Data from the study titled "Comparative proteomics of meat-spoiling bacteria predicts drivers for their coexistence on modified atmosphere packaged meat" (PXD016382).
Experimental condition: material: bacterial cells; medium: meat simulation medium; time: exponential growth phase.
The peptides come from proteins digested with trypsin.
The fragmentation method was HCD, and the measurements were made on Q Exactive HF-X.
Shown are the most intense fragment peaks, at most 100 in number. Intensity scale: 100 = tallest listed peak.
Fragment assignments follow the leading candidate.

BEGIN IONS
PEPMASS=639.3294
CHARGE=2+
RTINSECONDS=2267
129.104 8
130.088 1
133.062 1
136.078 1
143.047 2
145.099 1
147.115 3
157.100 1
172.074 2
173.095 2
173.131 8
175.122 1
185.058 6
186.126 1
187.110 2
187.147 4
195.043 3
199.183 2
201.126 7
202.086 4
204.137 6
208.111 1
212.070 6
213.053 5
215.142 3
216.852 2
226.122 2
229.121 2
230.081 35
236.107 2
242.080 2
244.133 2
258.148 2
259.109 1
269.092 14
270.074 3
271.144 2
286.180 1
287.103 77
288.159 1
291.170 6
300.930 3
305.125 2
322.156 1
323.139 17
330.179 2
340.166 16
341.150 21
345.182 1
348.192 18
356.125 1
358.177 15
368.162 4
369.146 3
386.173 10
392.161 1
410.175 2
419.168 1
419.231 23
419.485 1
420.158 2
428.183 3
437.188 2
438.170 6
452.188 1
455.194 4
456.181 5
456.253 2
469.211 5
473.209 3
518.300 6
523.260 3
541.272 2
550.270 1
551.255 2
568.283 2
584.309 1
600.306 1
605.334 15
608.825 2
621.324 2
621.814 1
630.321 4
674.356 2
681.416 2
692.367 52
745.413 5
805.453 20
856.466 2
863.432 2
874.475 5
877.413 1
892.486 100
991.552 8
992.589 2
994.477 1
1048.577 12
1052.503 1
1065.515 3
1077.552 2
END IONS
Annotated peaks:
m/z 147.12: y1+ +K
m/z 204.14: y2+ +G
m/z 291.17: y3+ +S
m/z 348.19: y4+ +G
m/z 419.23: y5+ +A
m/z 518.30: y6+ +V
m/z 605.33: y7+ +S
m/z 692.37: y8+ +S
m/z 805.45: y9+ +I
m/z 892.49: y10+ +S
m/z 991.55: y11+ +V
m/z 1048.58: y12+ +G
m/z 230.08: b2+ +DN
m/z 287.10: b3+ +G
m/z 386.17: b4+ +V
m/z 473.21: b5+ +S
m/z 129.10: y1-H2O+
m/z 130.09: y1-NH3+
m/z 186.13: y2-H2O+
m/z 187.11: y2-NH3+
m/z 330.18: y4-H2O+
m/z 674.36: y8-H2O+
m/z 874.48: y10-H2O+
m/z 212.07: b2-H2O+
m/z 213.05: b2-NH3+
m/z 269.09: b3-H2O+
m/z 270.07: b3-NH3+
m/z 368.16: b4-H2O+
m/z 369.15: b4-NH3+
m/z 455.19: b5-H2O+
m/z 456.18: b5-NH3+
m/z 568.28: b6-H2O+
m/z 202.09: a2+
m/z 259.11: a3+
m/z 358.18: a4+
m/z 630.32: precursor-H2O++
m/z 157.10: GV internal
m/z 172.07: NG internal
m/z 173.13: SI-CO internal
m/z 201.13: SI internal
m/z 226.12: GVS-H2O internal
m/z 244.13: GVS internal
m/z 258.15: SVA internal
m/z 271.14: NGV internal
m/z 288.16: SIS internal
m/z 345.18: SSVA internal
Match: DNGVSISSVAGSGK
ID confidence: confident, 99%
Other candidates: none close
Chemical formula: C51H88N16O22
Mass error: +14.3 ppm
Share of listed intensity explained: 76%
Neutral mass: 1276.644 Da